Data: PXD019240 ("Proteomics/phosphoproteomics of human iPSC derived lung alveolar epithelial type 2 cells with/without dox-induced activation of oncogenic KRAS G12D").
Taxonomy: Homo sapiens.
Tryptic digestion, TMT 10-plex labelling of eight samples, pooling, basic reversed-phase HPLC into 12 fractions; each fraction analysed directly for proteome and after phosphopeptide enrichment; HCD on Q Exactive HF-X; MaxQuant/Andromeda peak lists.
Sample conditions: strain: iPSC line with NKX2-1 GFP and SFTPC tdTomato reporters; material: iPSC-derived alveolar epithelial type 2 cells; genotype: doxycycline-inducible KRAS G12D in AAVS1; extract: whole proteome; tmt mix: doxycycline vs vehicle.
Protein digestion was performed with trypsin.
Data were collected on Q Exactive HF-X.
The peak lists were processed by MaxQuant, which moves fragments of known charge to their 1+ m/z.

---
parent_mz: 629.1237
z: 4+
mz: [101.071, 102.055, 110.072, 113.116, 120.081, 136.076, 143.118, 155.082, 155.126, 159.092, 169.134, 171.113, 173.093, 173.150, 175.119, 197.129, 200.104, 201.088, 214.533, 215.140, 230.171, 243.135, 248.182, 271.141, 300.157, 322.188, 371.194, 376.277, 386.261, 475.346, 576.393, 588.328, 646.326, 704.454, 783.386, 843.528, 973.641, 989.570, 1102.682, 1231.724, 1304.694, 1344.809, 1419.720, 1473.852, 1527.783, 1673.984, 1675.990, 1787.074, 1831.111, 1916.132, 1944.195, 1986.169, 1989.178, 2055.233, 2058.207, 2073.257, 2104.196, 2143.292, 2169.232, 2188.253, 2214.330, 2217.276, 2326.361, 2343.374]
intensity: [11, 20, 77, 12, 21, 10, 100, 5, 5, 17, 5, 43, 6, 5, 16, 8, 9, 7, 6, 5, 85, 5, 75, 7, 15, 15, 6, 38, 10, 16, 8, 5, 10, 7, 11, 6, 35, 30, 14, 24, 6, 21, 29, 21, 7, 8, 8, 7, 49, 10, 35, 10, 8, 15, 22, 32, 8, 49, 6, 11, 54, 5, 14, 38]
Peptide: GLEAAQIK(tmt)ELEELRQTVK(tmt)
Confidence: 0.99
Formula: C105[13C]8H195N27[15N]2O34 | Share of listed intensity explained: 59% | Backbone bonds with an ion: 14 of 17 | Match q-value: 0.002 | Protein match: Nuclear mitotic apparatus protein 1 (NUMA1, Q14980) | Residues: 1071-1088 | Protein's organism: Homo sapiens | Precursor neutral mass: 2512.466 Da
Interpreted peaks: a2 = 143.118, intact tag = 230.171, y15 = 2214.330, y14 = 2143.292, y11 = 1831.111, b2 = 171.113, y1 = 376.277, y16 = 2343.374, y12 = 1944.195, y6 = 973.641, y8 = 1231.724, y10 = 1473.852, y9 = 1344.809, immonium E = 102.055, y2 = 475.346, y13-NH3 = 2055.233, b3 = 300.157, y7 = 1102.682, y16-NH3 = 2326.361, immonium Q = 101.071, int AQ = 200.104, y3 = 576.393, y4 = 704.454, int AAQ = 271.141, int EA = 201.088, int EA-CO = 173.093, b4 = 371.194, y5-NH3 = 843.528, int LE-CO = 215.140, int LE = 243.135